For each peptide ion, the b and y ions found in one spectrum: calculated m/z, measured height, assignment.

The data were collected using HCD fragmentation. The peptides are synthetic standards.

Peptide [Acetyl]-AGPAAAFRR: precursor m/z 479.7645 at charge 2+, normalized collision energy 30
```text
    m/z 171.076 intensidad 0.06 [b2]
    m/z 175.119 intensidad 0.55 [y1]
    m/z 268.129 intensidad 0.43 [b3]
    m/z 275.166 intensidad 0.04 [y4^2]
    m/z 310.685 intensidad 0.07 [y5^2]
    m/z 331.220 intensidad 0.03 [y2]
    m/z 339.166 intensidad 0.39 [b4]
    m/z 394.730 intensidad 0.67 [y7^2]
    m/z 410.203 intensidad 0.19 [b5]
    m/z 423.241 intensidad 1.00 [y8^2]
    m/z 478.288 intensidad 0.08 [y3]
    m/z 481.241 intensidad 0.07 [b6]
    m/z 549.326 intensidad 0.16 [y4]
    m/z 620.363 intensidad 0.19 [y5]
    m/z 691.400 intensidad 0.11 [y6]
    m/z 784.410 intensidad 0.28 [b8]
    m/z 788.453 intensidad 0.04 [y7]
```

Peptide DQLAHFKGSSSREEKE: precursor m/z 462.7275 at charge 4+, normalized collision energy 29
```text
    m/z 148.060 intensidad 0.11 [y1]
    m/z 244.093 intensidad 0.27 [b2]
    m/z 276.155 intensidad 0.02 [y2]
    m/z 357.177 intensidad 0.02 [b3]
    m/z 405.198 intensidad 0.01 [y3]
    m/z 428.546 intensidad 0.06 [y11^3]
    m/z 432.707 intensidad 0.02 [y7^2]
    m/z 449.233 intensidad 0.01 [b8^2]
    m/z 474.232 intensidad 0.30 [y12^3]
    m/z 476.223 intensidad 0.02 [y8^2]
    m/z 497.911 intensidad 0.53 [y13^3]
    m/z 504.733 intensidad 0.19 [y9^2]
    m/z 535.606 intensidad 1.00 [y14^3]
    m/z 536.265 intensidad 0.33 [b10^2]
    m/z 567.617 intensidad 0.02 [b15^3]
    m/z 568.781 intensidad 0.10 [y10^2]
    m/z 578.292 intensidad 0.02 [y15^3]
    m/z 642.315 intensidad 0.12 [y11^2]
    m/z 710.844 intensidad 0.03 [y12^2]
    m/z 746.363 intensidad 0.02 [y13^2]
    m/z 1008.459 intensidad 0.01 [y9]
```

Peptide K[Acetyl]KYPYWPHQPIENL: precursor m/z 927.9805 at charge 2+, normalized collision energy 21
```text
    m/z 299.208 intensidad 0.47 [b2]
    m/z 462.271 intensidad 0.78 [b3]
    m/z 585.324 intensidad 0.44 [y5]
    m/z 722.387 intensidad 0.26 [b5]
    m/z 740.890 intensidad 0.17 [b11^2]
    m/z 805.412 intensidad 0.50 [b12^2]
    m/z 862.433 intensidad 0.53 [b13^2]
    m/z 908.466 intensidad 0.68 [b6]
    m/z 947.495 intensidad 1.00 [y8]
    m/z 1142.578 intensidad 0.13 [b8]
    m/z 1270.637 intensidad 0.56 [b9]
    m/z 1393.690 intensidad 0.84 [y11]
    m/z 1556.753 intensidad 0.46 [y12]
```

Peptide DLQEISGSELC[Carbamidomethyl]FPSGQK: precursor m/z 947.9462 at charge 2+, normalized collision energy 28
```text
    m/z 147.113 intensidad 0.03 [y1]
    m/z 229.118 intensidad 0.14 [b2]
    m/z 332.193 intensidad 0.07 [y3]
    m/z 357.177 intensidad 0.30 [b3]
    m/z 419.225 intensidad 0.04 [y4]
    m/z 486.219 intensidad 0.84 [b4]
    m/z 516.278 intensidad 0.78 [y5]
    m/z 599.304 intensidad 0.23 [b5]
    m/z 663.346 intensidad 0.30 [y6]
    m/z 686.336 intensidad 0.10 [b6]
    m/z 743.357 intensidad 0.03 [b7]
    m/z 823.377 intensidad 0.29 [y7]
    m/z 830.389 intensidad 0.05 [b8]
    m/z 833.891 intensidad 0.05 [y15^2]
    m/z 936.461 intensidad 0.23 [y8]
    m/z 959.432 intensidad 0.05 [b9]
    m/z 1065.503 intensidad 0.15 [y9]
    m/z 1072.516 intensidad 0.04 [b10]
    m/z 1152.535 intensidad 0.16 [y10]
    m/z 1209.557 intensidad 0.48 [y11]
    m/z 1232.546 intensidad 0.03 [b11]
    m/z 1296.589 intensidad 1.00 [y12]
    m/z 1379.615 intensidad 0.03 [b12]
    m/z 1409.673 intensidad 0.24 [y13]
    m/z 1538.716 intensidad 0.12 [y14]
```

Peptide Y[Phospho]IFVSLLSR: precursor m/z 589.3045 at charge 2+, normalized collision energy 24
```text
    m/z 175.119 intensidad 0.03 [y1]
    m/z 262.151 intensidad 0.16 [y2]
    m/z 357.121 intensidad 0.46 [b2]
    m/z 375.235 intensidad 0.14 [y3]
    m/z 411.248 intensidad 0.05 [y7^2]
    m/z 488.319 intensidad 0.12 [y4]
    m/z 504.189 intensidad 0.46 [b3]
    m/z 575.351 intensidad 0.95 [y5]
    m/z 603.258 intensidad 0.13 [b4]
    m/z 674.420 intensidad 0.53 [y6]
    m/z 690.290 intensidad 0.03 [b5]
    m/z 803.374 intensidad 0.03 [b6]
    m/z 821.488 intensidad 1.00 [y7]
    m/z 916.458 intensidad 0.02 [b7]
    m/z 934.572 intensidad 0.01 [y8]
```

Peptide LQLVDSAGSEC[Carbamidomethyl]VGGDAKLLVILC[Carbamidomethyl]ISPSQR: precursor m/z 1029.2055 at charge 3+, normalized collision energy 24
```text
    m/z 175.119 intensidad 0.22 [y1]
    m/z 242.150 intensidad 1.00 [b2]
    m/z 355.234 intensidad 0.56 [b3]
    m/z 454.302 intensidad 0.22 [b4]
    m/z 487.262 intensidad 0.33 [y4]
    m/z 574.294 intensidad 0.33 [y5]
    m/z 847.409 intensidad 0.56 [y7]
    m/z 957.485 intensidad 0.11 [b19^2]
    m/z 960.493 intensidad 0.33 [y8]
    m/z 1007.020 intensidad 0.11 [b20^2]
    m/z 1063.562 intensidad 0.11 [b21^2]
    m/z 1073.577 intensidad 0.33 [y9]
    m/z 1151.598 intensidad 0.22 [y21^2]
    m/z 1172.646 intensidad 0.11 [y10]
    m/z 1180.109 intensidad 0.56 [y22^2]
    m/z 1215.628 intensidad 0.33 [y23^2]
    m/z 1259.144 intensidad 0.33 [y24^2]
    m/z 1316.657 intensidad 0.78 [y25^2]
    m/z 1366.191 intensidad 0.44 [y26^2]
    m/z 1422.733 intensidad 0.44 [y27^2]
```

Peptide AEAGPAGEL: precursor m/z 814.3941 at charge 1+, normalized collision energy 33
```text
    m/z 132.102 intensidad 0.04 [y1]
    m/z 201.087 intensidad 0.19 [b2]
    m/z 261.145 intensidad 0.04 [y2]
    m/z 272.124 intensidad 0.08 [b3]
    m/z 318.166 intensidad 0.11 [y3]
    m/z 329.146 intensidad 0.15 [b4]
    m/z 426.198 intensidad 0.17 [b5]
    m/z 486.256 intensidad 1.00 [y5]
    m/z 497.235 intensidad 0.11 [b6]
    m/z 543.277 intensidad 0.42 [y6]
    m/z 554.257 intensidad 0.10 [b7]
    m/z 614.314 intensidad 0.15 [y7]
    m/z 683.299 intensidad 0.09 [b8]
```